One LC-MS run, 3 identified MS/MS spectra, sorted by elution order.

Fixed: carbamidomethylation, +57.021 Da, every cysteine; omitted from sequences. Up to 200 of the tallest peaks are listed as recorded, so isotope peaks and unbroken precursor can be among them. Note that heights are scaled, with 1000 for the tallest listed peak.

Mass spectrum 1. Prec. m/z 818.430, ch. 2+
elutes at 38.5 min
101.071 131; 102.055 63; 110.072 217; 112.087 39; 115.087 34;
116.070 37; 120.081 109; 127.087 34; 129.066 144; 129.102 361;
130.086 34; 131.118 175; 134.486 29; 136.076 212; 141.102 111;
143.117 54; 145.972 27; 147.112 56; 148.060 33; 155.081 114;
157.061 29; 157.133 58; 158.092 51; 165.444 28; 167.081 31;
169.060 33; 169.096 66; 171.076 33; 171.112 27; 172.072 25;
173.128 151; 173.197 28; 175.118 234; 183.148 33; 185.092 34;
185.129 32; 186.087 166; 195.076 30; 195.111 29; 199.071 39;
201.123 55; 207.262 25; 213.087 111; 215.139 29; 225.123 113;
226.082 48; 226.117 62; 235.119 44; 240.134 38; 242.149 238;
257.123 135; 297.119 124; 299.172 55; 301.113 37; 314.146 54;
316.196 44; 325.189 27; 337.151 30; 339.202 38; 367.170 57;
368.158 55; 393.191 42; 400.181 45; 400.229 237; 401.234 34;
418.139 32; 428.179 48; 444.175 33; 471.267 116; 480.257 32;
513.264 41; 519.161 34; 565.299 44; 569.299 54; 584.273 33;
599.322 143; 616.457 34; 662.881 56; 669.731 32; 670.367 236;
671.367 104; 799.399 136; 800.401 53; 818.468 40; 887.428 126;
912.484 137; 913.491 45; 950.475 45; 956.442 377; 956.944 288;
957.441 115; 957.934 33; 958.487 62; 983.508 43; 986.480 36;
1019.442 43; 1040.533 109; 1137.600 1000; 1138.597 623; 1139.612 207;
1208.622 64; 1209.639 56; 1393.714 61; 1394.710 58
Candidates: {"LQGQAPGALEAGAAPAGR isolated at M+1": "fairly confident, 90%"}
Protein: Zinc finger CCCH-type with G patch domain-containing protein (ZGPAT, Q8N5A5)
Order not fixed by the main ion series: L1-Q2, G12-A13, P15-G17
Fragment assignments: y1 at 175.118 | y4 at 400.229 | y5 at 471.267 | y7 at 599.322 | y8 at 670.367 | y9 at 799.399 | y10 at 912.484 | y11 at 983.508 | y12 at 1040.533 | y13 at 1137.600 | y13++ at 569.299 | y14 at 1208.622 | y16 at 1393.714 | b2 at 242.149 | b3 at 299.172 | y1-NH3 at 158.092 | b2-NH3 at 225.123 | b5-H2O at 480.257 | APG internal at 226.117 | AAP internal at 240.134 | GQA internal at 257.123 | QGQ internal at 314.146 | PGAL internal at 339.202 | imm Q at 101.071 | imm E at 102.055 | imm R-NH3 at 112.087 | y4 13C at 401.234 | y8 13C at 671.367 | y9 13C at 800.401 | y10 13C at 913.491 | y13 13C at 1138.597 | y16 13C at 1394.710

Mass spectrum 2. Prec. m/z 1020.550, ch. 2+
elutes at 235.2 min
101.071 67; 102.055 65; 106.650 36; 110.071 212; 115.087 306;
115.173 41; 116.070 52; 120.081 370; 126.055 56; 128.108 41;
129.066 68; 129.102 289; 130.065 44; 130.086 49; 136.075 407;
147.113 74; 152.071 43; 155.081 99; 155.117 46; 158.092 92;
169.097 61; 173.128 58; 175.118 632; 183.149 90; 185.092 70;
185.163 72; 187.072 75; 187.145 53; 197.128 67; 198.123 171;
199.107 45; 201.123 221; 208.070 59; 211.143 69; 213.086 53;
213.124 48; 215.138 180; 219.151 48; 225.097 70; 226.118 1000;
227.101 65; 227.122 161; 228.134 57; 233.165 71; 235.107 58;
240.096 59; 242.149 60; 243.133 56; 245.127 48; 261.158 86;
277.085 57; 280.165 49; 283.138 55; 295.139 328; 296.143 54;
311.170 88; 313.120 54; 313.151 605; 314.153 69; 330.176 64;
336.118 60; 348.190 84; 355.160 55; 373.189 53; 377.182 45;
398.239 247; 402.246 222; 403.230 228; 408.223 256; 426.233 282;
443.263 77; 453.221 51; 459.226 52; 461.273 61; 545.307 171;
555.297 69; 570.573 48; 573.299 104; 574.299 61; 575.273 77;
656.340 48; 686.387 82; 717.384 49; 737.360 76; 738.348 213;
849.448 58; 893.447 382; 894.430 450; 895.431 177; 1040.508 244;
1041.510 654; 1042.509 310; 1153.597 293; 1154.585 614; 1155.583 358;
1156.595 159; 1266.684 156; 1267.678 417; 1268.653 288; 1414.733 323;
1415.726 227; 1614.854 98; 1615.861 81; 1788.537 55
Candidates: {"VTPQSLFILFGVYGDVQ[Deamidated]R": "fairly confident, 90%"}
Protein: Polypyrimidine tract-binding protein 1 (PTBP1, P26599)
Order not fixed by the main ion series: V1-T2, P3-Q4, S5-L6, G11-V12, G14-D15, V16-Q17
Fragment assignments: y1 at 175.118 | y3 at 403.230 | y5 at 575.273 | y6 at 738.348 | y8 at 894.430 | y9 at 1041.510 | y10 at 1154.585 | y11 at 1267.678 | y12 at 1414.733 | y14 at 1614.854 | b2 at 201.123 | b4 at 426.233 | y1-NH3 at 158.092 | b3-H2O at 280.165 | b4-H2O at 408.223 | a2 at 173.128 | a4 at 398.239 | PQS-H2O internal at 295.139 | PQS internal at 313.151 | YGD internal at 336.118 | SLF internal at 348.190 | GVYG internal at 377.182 | SLFI internal at 461.273 | PQSLF internal at 573.299 | PQSLFI internal at 686.387 | imm Q at 101.071 | imm F at 120.081 | imm Y at 136.075 | PQS-H2O internal 13C at 296.143 | PQS internal 13C at 314.153 | PQSLF internal 13C at 574.299 | y8 13C at 895.431 | y9 13C at 1042.509 | y10 13C at 1155.583 | y10 13C2 at 1156.595 | y12 13C at 1415.726 | y14 13C at 1615.861

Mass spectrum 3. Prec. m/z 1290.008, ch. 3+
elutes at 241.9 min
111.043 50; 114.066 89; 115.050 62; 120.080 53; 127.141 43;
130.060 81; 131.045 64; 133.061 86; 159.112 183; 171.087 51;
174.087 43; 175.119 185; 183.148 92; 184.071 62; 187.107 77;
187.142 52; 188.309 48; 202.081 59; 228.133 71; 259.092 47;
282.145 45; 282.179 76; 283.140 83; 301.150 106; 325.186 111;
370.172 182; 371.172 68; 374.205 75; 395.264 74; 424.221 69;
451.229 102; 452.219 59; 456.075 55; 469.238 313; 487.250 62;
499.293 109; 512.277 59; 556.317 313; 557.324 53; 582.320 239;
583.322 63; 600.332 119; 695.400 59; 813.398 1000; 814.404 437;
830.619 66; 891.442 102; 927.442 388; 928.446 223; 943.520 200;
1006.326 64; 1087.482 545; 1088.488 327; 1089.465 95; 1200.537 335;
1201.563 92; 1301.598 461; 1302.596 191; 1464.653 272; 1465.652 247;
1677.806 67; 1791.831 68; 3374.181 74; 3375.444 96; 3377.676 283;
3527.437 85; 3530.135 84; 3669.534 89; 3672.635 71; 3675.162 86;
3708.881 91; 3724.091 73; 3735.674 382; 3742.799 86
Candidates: {"SVNSVLLFTILNPIYSITTDVLYTICNPCGPVQR": "fairly confident, 90%"}
Protein: Heterogeneous nuclear ribonucleoprotein L (HNRNPL, P14866)
Order not fixed by the main ion series: S1-V2, S4-V5, L7-T19, D20-L22, P28-C29, P31-Q33
Fragment assignments: y1 at 175.119 | y4 at 499.293 | y5 at 556.317 | y7 at 813.398 | y8 at 927.442 | y9 at 1087.482 | y10 at 1200.537 | y11 at 1301.598 | y12 at 1464.653 | y15 at 1791.831 | b2 at 187.107 | b3 at 301.150 | b5 at 487.250 | b6 at 600.332 | b3-H2O at 283.140 | b4-H2O at 370.172 | b5-H2O at 469.238 | b6-H2O at 582.320 | b7-H2O at 695.400 | b9-H2O at 943.520 | a2 at 159.112 | NS-CO internal at 174.087 | NS-H2O internal at 184.071 | NS internal at 202.081 | LN internal at 228.133 | LNP internal at 325.186 | PIY internal at 374.205 | imm F at 120.080 | b4-H2O 13C at 371.172 | y5 13C at 557.324 | b6-H2O 13C at 583.322 | y7 13C at 814.404 | y8 13C at 928.446 | y9 13C at 1088.488 | y11 13C at 1302.596 | y12 13C at 1465.652

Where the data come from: The sample analysed here came from Homo sapiens. Sample conditions: strain: HUVEC (primary human umbilical vein endothelial cells); material: endothelial cells; treatment: interleukin 1-beta; extract: nuclear protein fraction; method: label-free DDA, Q Exactive. Protease used: trypsin. Precursor fragmentation: HCD.